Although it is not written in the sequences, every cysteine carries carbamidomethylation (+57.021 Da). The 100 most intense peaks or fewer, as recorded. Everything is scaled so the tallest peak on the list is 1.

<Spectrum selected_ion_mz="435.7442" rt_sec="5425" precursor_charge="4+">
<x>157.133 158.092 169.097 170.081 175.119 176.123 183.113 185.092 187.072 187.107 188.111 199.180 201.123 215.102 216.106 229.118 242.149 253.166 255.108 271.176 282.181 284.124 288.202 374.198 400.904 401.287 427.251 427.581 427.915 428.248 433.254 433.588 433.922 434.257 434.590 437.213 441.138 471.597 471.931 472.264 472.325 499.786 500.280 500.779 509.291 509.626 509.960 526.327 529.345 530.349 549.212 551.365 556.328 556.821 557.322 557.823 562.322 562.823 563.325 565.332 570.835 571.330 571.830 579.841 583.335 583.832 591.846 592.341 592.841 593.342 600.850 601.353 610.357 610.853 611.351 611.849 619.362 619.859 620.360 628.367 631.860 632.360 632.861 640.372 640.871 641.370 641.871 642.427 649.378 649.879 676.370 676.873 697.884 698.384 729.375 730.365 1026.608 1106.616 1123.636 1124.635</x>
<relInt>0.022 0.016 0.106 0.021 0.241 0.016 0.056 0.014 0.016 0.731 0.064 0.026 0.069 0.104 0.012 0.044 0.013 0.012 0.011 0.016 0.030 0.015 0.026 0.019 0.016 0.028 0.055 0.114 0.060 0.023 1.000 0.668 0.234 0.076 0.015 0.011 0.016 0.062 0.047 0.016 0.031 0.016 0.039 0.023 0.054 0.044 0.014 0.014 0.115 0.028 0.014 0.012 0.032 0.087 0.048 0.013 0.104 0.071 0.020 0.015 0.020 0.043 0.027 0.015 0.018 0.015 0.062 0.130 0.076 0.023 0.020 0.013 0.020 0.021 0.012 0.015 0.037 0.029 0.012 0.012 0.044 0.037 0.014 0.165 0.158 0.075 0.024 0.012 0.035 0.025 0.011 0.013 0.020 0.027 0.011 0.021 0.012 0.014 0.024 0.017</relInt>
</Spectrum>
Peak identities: y11+++ 433.254; a2 187.107; y11+++ 13C 433.588; y1 175.119; y11+++ 13C2 433.922; y11-H2O++ 640.372; y11-H2O++ 13C 640.871; y10-NH3++ 592.341; int PA 169.097; b2 215.102; y9-NH3++ 556.821; y10-NH3++ 13C 592.841; y11+++ 13C3 434.257; y11-H2O++ 13C2 641.370; int LD-CO 201.123; a2 13C 188.111; y12+++ 471.597; y10-H2O++ 591.846; y13+++ 509.291; y9-NH3++ 13C 557.322; y12+++ 13C 471.931; y13+++ 13C 509.626; int LD 229.118; y8-NH3++ 500.280; y11++ 649.378; y9-H2O++ 556.328; int PAL 282.181; y12-NH3++ 698.384; y11++ 13C 649.879; y11-H2O++ 13C3 641.871; y10-NH3++ 13C2 593.342; y8-NH3++ 13C 500.779; y6-NH3 730.365; y10++ 600.850; y12-H2O++ 697.884; y6++ 374.198; y10+++ 400.904; y1-NH3 158.092; y8-H2O++ 499.786; y1 13C 176.123; y12+++ 13C2 472.264; int DPA 284.124; y9++ 565.332; y13+++ 13C2 509.960; y9-NH3++ 13C2 557.823; y10++ 13C 601.353; int PALLR 551.365; b2 13C 216.106; y6-H2O 729.375
Interpretation: DVLDPALLRPGRFDR [firm]
Modified residues: none
Molecular formula: C77H126N24O22
Calculated monoisotopic mass: 1738.9479 Da
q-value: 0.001

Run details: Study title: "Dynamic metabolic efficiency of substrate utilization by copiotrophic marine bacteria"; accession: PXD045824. Organisms in this study: Alteromonas macleodii and Ruegeria pomeroyi DSS-3. Conditions of this sample: strain: DSS-3; material: cells; medium: glucose + acetate. Proteolysis: trypsin. Instrument used: Orbitrap Fusion.